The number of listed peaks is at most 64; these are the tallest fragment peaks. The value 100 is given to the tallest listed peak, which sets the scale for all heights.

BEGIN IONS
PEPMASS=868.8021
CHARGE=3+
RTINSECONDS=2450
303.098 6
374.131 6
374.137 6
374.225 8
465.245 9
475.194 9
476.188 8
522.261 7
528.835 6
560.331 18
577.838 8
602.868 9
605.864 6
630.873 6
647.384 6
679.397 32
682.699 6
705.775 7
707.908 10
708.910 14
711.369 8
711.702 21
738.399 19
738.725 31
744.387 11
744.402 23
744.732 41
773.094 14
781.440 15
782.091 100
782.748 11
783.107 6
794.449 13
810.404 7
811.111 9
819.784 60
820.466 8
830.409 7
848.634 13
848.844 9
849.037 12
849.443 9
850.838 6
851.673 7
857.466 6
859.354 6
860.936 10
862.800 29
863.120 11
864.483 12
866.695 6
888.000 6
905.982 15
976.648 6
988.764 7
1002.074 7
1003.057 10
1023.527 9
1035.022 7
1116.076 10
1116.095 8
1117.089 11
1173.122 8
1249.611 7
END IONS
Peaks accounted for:
303.098 → b2+
374.137 → b3+
374.225 → y3+
465.245 → b8++
475.194 → b4+
522.261 → b9++
560.331 → y5+
630.873 → y12++
679.397 → y13++
707.908 → y14++
781.440 → y15++
794.449 → y7+
830.409 → b7+
849.443 → b16++
862.800 → parent-H2O+++
863.120 → parent-NH3+++
888.000 → y17++
905.982 → b17++
1116.095 → b21++
Sequence: (ac)-MEATKQVVNFGPGPAKLPHSVLLE (confidence 99%)
Molecular formula: C118H190N30O34S
Precursor error: +2.4 ppm
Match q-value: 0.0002

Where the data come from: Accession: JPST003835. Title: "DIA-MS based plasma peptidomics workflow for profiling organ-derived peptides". Organism of origin: Mus musculus. Protease treatment was omitted before the peptides were measured. The spectra were recorded on timsTOF HT.